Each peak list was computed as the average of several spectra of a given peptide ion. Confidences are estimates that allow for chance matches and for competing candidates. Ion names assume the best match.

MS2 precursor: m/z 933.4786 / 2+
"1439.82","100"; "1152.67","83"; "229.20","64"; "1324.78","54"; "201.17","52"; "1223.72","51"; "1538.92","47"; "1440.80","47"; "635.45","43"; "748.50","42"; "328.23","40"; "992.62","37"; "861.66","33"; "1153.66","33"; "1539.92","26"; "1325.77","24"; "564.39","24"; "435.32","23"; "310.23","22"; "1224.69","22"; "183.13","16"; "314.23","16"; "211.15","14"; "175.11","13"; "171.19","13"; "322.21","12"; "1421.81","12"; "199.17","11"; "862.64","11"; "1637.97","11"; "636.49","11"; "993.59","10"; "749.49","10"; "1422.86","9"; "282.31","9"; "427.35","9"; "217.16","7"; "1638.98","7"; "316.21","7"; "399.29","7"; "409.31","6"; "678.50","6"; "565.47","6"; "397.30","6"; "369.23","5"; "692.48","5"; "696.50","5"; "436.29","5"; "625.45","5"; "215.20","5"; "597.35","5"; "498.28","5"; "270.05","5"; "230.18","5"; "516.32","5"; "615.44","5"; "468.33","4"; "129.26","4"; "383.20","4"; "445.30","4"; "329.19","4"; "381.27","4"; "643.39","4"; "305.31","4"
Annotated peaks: 175.11 [y1], 201.17 [a2], 211.15 [b2-H2O], 229.20 [b2], 305.31 [y2-NH3], 310.23 [b3-H2O], 322.21 [y2], 328.23 [b3], 399.29 [a4], 409.31 [b4-H2O], 427.35 [b4], 435.32 [y3], 436.29 [y3 M+1], 564.39 [y4], 565.47 [y4 M+1], 615.44 [a6], 625.45 [b6-H2O], 635.45 [y5], 636.49 [y5 M+1], 643.39 [b6], 696.50 [b7-H2O], 748.50 [y6], 749.49 [y6 M+1], 861.66 [y7], 862.64 [y7 M+1], 992.62 [y8], 993.59 [y8 M+1], 1152.67 [y9], 1153.66 [y9 M+1], 1223.72 [y10], 1224.69 [y10 M+1], 1324.78 [y11], 1325.77 [y11 M+1], 1421.81 [y12-H2O], 1422.86 [y12-H2O M+1], 1439.82 [y12], 1440.80 [y12 M+1], 1538.92 [y13], 1539.92 [y13 M+1], 1637.97 [y14], 1638.98 [y14 M+1]
Top hit: EVVVDTAC[+57.0215]MLLAELFR
Assignment confidence: 99%
Calculated mass: 1864.9427 Da

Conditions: Material from Zea mays was analysed. Dissociation method: HCD. Fragment m/z values are accurate only to about 0.5.